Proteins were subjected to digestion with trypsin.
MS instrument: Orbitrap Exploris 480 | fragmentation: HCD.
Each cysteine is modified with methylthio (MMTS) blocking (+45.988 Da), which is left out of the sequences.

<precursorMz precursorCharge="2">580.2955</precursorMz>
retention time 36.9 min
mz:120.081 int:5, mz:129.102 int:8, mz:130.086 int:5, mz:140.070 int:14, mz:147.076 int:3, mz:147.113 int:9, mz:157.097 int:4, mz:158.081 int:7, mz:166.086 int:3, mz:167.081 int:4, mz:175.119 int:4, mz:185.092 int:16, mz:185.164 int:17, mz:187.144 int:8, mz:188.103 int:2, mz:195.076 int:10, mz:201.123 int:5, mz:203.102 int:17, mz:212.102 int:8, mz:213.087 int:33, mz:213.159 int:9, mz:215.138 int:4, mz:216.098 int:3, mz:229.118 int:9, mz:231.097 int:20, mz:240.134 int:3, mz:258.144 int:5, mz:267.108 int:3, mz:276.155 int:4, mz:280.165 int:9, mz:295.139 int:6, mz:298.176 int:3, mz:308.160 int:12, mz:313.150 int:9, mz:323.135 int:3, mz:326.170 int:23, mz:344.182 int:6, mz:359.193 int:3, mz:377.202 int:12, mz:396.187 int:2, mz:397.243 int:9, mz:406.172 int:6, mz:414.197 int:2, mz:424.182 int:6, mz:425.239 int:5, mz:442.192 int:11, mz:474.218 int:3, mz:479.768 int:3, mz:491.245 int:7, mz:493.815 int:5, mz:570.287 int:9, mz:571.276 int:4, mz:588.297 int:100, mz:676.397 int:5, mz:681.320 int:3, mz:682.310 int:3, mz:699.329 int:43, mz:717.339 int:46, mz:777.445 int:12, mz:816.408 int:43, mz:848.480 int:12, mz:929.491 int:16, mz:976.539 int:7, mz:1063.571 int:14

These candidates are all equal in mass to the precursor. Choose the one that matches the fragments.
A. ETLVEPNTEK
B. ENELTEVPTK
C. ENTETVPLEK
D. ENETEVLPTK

A, which is ETLVEPNTEK.

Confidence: 0.99
Peaks accounted for: y1-H2O at 129.102, y1-NH3 at 130.086, y1 at 147.113, internal LV-CO at 185.164, internal TL-CO at 187.144, internal NT-CO at 188.103, internal VE-CO at 201.123, a2 at 203.102, internal PN at 212.102, b2-H2O at 213.087, internal LV at 213.159, internal TL at 215.138, internal NT at 216.098, internal VE at 229.118, b2 at 231.097, y2-H2O at 258.144, y2 at 276.155, internal PNT-H2O at 295.139, internal PNT at 313.150, b3-H2O at 326.170, b3 at 344.182, y3-H2O at 359.193, y3 at 377.202, b4-H2O at 425.239, internal EPNT at 442.192, y4-NH3 at 474.218, y4 at 491.245, y5-H2O at 570.287, y5-NH3 at 571.276, y5 at 588.297, y6-H2O at 699.329, y6 at 717.339, y7 at 816.408, y8 at 929.491